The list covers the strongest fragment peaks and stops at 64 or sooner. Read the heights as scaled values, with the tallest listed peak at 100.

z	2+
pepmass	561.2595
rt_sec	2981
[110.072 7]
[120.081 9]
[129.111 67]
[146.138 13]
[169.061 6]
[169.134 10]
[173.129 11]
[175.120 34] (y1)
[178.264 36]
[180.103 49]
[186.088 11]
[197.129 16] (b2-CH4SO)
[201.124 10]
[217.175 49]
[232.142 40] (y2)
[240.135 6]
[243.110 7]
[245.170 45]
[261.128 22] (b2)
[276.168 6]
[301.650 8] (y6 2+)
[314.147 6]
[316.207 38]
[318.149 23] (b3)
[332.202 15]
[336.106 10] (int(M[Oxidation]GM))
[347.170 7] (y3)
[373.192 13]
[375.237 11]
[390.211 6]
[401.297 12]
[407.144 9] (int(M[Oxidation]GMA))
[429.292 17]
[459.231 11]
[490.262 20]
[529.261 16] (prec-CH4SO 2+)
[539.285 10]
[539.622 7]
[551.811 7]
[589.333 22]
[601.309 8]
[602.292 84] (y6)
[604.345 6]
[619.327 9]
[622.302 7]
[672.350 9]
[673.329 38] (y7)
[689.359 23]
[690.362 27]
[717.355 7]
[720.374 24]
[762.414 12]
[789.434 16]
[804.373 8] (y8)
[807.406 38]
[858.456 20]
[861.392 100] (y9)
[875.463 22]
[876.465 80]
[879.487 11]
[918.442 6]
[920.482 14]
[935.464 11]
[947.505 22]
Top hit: LM[Oxidation]GMAPTGN[Deamidated]GR
Match confidence: 0.99
Modifications: oxidation on M2 and deamidation on N9 | Precursor error: +3.5 ppm | Bond coverage: 7 of 10 | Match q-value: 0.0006 | Source protein: Zn-dependent protease protein (tldD, Q2KBM5) | Position in protein: 330-340 | Taxon: Rhizobium etli | Residues whose order the peaks leave open: L1-M2, P6-G8

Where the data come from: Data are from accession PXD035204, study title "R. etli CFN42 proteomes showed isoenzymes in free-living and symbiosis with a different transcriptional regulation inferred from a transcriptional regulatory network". Species: Rhizobium etli CFN 42. Sample details: strain: CFN42; material: bacteroids from root nodules; setting: symbiosis with Phaseolus vulgaris; time: 18 days post-inoculation. Digestion enzyme: trypsin. Spectra were acquired by HCD fragmentation; the instrument was LTQ.